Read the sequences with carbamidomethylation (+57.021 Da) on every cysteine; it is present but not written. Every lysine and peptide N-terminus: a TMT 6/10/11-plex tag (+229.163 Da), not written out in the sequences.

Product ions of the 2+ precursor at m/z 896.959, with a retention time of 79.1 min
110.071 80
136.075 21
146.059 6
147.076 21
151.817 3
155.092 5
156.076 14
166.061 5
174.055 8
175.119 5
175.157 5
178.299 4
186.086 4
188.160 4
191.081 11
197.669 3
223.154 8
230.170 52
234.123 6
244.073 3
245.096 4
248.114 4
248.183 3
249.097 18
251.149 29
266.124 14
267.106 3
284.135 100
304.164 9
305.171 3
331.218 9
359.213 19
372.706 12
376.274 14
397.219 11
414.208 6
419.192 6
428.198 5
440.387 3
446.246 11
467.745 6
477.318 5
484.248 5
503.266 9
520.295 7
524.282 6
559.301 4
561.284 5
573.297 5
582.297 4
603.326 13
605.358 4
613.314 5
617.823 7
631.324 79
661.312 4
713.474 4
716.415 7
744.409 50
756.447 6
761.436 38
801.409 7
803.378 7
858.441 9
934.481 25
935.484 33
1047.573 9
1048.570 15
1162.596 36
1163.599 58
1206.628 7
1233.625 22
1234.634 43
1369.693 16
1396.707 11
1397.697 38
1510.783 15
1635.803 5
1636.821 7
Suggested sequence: ESGQLW[Trp->Kynurenin]LDAYLHQ
Est. probability: 0.90
Other possibilities: none in contention
Modified residues: oxidation to kynurenine on W6
Bonds covered: 12 of 12
Ions assigned: y1 147.08 | y2 284.14 | y3 397.22 | b1 359.21 | b2 446.25 | b3 503.27 | b4 631.32 | b5 744.41 | b6 934.48 | b7 1047.57 | b8 1162.60 | b9 1233.63 | b10 1396.71 | y2-H2O 266.12 | y2-NH3 267.11 | b4-H2O 613.31 | a1 331.22 | a4 603.33 | a5 716.42 | internal-GQ 186.09 | internal-LH-CO 223.15 | internal-LH 251.15 | internal-LW[Trp->Kynurenin] 304.16 | internal-W[Trp->Kynurenin]LD 419.19 | imm(H) 110.07 | imm(Y) 136.08 | cleaved tag 230.17

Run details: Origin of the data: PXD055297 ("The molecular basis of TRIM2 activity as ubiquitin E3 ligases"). Species listed for the study: Homo sapiens and Mus musculus. Sample details: method: TMT isobaric labelling, high pH reversed-phase fractionation, nanoLC-MS/MS DDA; fraction: fraction 11. Peptides were generated by digestion with trypsin. Frag. method: HCD.